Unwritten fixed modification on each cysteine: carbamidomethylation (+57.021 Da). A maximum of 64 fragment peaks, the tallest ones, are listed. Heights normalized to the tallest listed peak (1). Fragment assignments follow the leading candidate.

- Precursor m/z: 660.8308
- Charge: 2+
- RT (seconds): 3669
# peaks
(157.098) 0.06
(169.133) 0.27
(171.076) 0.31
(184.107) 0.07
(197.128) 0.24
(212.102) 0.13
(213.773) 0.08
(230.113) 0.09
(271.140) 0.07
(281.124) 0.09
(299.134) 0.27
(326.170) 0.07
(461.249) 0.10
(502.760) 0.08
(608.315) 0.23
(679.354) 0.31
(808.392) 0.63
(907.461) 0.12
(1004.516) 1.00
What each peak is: y4 461.249 | y5 +F 608.315 | y6 +A 679.354 | y7 +E 808.392 | y8 +V 907.461 | y9 +P 1004.516 | y9 2+ 502.760 | b3 +GAT 230.113 | b3-H2O 212.102 | b4-H2O 299.134 | PV-CO internal 169.133 | PV internal 197.128 | PVE internal 326.170
Likeliest peptide: GATSPVEAFTQGR - almost certain, 99%
Formula: C56H89N17O20; Theoretical neutral mass: 1319.6470 Da; Matched intensity: 84%; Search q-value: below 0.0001; Order taken from the database: G1-T3, T10-R13

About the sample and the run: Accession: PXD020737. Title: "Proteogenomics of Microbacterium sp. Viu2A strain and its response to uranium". The sample originates from Microbacterium sp. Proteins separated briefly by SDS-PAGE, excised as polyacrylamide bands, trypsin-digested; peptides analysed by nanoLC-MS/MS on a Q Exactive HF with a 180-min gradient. The protein sample was treated with trypsin for digestion. The measurements were made on Q Exactive HF.